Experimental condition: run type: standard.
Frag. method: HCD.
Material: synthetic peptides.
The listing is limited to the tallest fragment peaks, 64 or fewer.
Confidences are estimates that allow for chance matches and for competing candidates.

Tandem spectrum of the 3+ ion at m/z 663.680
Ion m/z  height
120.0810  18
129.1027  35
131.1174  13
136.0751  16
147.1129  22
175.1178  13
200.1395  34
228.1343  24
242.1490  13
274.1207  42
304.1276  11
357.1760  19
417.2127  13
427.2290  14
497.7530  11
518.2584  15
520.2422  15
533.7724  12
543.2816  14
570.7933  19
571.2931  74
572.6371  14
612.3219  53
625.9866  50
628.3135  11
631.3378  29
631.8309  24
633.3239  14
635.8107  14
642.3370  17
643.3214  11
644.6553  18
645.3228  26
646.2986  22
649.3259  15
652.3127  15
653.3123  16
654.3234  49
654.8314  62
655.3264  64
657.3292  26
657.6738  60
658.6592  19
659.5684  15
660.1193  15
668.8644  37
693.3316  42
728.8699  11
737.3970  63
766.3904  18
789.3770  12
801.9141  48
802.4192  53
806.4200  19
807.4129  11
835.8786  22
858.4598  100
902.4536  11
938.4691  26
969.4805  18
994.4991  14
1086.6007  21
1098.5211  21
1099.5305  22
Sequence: LC[+57.0215]LEHIYRLEEVTGTR
Match confidence: 99%
Molecular formula: C86H141N25O27S
Matched intensity: 40%
Bonds covered: 9 of 15
Neutral mass: 1988.018 Da
Explained peaks: immonium Y (136.0751); y1 (175.1178); b2 (274.1207); y4-NH3 (417.2127); b8++ (543.2816); y14+++ (572.6371); y10++ (612.3219); y15+++ (625.9866); y6-NH3 (645.3228); b5 (653.3123); precursor-H2O+++ (657.6738); y11++ (668.8644); b11++ (728.8699); y12++ (737.3970); b6 (766.3904); y13++ (801.9141); y13++ isotope (802.4192); y14++ (858.4598); y15++ (938.4691)